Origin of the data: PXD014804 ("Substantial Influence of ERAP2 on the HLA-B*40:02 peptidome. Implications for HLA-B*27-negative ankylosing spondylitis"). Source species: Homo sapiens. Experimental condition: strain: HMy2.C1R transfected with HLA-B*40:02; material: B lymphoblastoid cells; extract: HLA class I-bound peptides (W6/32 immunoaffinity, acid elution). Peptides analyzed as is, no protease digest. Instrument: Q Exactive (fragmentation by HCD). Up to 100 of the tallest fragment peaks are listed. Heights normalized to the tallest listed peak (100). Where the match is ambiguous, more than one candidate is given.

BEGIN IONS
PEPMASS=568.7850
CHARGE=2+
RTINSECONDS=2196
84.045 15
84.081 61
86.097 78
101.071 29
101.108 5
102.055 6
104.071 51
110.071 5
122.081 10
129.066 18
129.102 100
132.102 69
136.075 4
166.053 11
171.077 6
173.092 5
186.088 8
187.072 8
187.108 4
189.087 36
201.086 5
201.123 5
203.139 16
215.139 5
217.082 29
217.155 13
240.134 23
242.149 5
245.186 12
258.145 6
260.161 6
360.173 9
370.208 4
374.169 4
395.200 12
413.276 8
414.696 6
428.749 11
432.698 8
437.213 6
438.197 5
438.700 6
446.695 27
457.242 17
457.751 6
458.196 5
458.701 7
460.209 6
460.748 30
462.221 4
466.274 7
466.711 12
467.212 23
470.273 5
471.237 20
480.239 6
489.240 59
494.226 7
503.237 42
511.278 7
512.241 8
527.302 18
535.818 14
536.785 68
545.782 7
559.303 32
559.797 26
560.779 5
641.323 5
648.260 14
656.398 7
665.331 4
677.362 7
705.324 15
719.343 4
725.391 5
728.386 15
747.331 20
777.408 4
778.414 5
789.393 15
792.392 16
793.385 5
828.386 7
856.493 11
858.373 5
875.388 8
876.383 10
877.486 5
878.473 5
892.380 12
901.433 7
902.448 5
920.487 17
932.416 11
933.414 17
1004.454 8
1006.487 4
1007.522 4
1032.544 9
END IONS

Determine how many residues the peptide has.
The peptide is 9 residues long.

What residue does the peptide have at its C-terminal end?
Leucine or isoleucine (L/I)

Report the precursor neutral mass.
Take the m/z, subtract 1.00728, multiply what remains by 2, and you get 1135.555 Da.

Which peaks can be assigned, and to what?
132.102,y1 +L
245.186,y2 +L
677.362,y5 +RM(+15.99)E
792.392,y6 +D
920.487,y7 +K
460.748,y7(2+)
217.082,b2 +SE
460.209,b4 +KD
892.380,b7 +RM(+15.99)E
446.695,b7(2+)
503.237,b8(2+) +L
856.493,y7-64
428.749,y7-64(2+)
828.386,b7-64
189.087,a2
536.785,precursor-64(2+)
84.045,E-18 immonium
84.081,K-17 immonium
86.097,L/I immonium
101.108,K immonium
102.055,E immonium

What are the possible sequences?
SEKDRM(+15.99)ELL
Conf.: 98%

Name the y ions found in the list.
y1, y2, y5, y6 and y7.

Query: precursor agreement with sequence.
Expected m/z 568.7844; deviation +1.0 ppm.

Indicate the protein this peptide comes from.
Arginine/serine-rich protein 1 (RSRP1, Q9BUV0), residues 171 to 179.

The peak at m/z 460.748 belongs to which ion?
The ion at m/z 460.748 is y7(2+), corresponding to the last 7 residues (KDRMELL), charge 2+.